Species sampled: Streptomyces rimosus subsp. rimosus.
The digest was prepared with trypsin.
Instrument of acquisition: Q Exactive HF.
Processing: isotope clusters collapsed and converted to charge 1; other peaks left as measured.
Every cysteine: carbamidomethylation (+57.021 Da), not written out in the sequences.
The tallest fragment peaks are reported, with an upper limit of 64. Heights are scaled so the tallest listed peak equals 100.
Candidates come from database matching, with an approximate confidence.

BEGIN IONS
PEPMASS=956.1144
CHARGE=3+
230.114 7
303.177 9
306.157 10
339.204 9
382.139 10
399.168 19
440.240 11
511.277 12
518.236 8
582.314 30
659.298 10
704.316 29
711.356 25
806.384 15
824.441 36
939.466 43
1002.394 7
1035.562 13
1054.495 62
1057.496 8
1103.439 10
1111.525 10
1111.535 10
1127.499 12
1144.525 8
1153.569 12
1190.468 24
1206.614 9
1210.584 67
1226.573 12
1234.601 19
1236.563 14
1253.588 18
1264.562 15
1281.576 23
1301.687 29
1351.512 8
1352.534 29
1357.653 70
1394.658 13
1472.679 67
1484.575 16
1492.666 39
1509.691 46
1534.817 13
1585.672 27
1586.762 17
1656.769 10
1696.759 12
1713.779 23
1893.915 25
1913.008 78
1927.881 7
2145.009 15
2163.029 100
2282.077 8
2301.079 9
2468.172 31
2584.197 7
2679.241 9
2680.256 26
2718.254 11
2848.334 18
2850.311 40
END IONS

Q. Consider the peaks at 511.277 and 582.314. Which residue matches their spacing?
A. The two peaks differ by 71.037; this matches alanine (A), residue mass 71.037.

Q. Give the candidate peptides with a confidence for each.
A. WPDPAHPQQSHLDFGVDDLEAAHQR - 99%

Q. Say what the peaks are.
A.
303.177 → y2
440.240 → y3
511.277 → y4
582.314 → y5
711.356 → y6
824.441 → y7
939.466 → y8
1054.495 → y9
1153.569 → y10
1210.584 → y11
1357.653 → y12
1472.679 → y13
2163.029 → y19
2468.172 → y22
1234.601 → y22++
2680.256 → y24
399.168 → b3
704.316 → b6
1057.496 → b9
1144.525 → b10
1281.576 → b11
1394.658 → b12
1509.691 → b13
1656.769 → b14
1713.779 → b15
1927.881 → b17
2145.009 → y19-H2O
2282.077 → y20-H2O
1127.499 → b10-NH3
1264.562 → b11-NH3
1492.666 → b13-NH3
1696.759 → b15-NH3
1253.588 → a11
306.157 → int(PAH)
518.236 → int(PDPAH)

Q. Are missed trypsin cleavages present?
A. No missed sites.

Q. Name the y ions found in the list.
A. y2, y3, y4, y5, y6, y7, y8, y9, y10, y11, y12, y13, y19, y22 and y24.

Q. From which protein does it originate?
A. Glyoxalase-like domain protein (SRIMR7_32695, A0ABY3ZAW7), residues 69 to 93.